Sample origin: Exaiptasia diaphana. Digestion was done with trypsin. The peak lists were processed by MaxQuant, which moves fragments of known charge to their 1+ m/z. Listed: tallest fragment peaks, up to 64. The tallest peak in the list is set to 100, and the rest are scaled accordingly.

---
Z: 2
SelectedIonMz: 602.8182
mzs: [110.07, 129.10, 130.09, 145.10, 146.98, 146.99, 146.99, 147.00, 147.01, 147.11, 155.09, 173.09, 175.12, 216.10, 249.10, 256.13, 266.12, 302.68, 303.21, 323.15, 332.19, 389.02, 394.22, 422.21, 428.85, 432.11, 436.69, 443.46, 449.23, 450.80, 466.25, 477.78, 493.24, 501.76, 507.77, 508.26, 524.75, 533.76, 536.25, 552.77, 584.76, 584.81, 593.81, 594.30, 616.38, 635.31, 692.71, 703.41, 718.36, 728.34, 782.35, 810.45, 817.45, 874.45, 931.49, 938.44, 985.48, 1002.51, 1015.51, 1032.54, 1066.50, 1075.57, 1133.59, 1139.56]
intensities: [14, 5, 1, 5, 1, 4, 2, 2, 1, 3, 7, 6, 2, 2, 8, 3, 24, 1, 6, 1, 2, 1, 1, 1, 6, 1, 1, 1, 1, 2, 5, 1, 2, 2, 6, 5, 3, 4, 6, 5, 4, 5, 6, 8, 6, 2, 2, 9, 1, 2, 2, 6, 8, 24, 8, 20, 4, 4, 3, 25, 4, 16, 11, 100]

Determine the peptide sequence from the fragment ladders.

Precursor m/z 602.8182 at 2+ works out to 1203.622 Da neutral mass.

y ladder from the C-terminus, baseline water + proton = 19.018:
y1 175.12: +156.10 = R
y2 303.21: +128.09 = K
y? 616.38: +313.17 = an unread stretch
y? 703.41: +87.03 = S
y? 817.45: +114.04 = N
y? 931.49: +114.04 = N
y? 1032.54: +101.05 = T
y? 1133.59: +101.05 = T
MH+ minus the last y ion: 71.04 = A

These steps get as far as ATTNNS[313.17 Da]KR, leaving the gaps open.

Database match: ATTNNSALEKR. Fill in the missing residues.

- ALE: calculated 313.164, observed 313.17
Peptide mass: 1203.621 Da (calculated).

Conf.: 99%
Assigned peaks: 145.10 [a(2)]; 173.09 [b(2)]; 175.12 [y(1)]; 256.13 [b(3)-H2O]; 303.21 [y(2)]; 466.25 [y(8)²⁺]; 507.77 [y(9)-H2O²⁺]; 508.26 [y(9)-NH3²⁺]; 593.81 [precursor-H2O²⁺]; 594.30 [precursor-NH3²⁺]; 616.38 [y(5)]; 703.41 [y(6)]; 817.45 [y(7)]; 931.49 [y(8)]; 1015.51 [y(9)-NH3]; 1032.54 [y(9)]; 1133.59 [y(10)]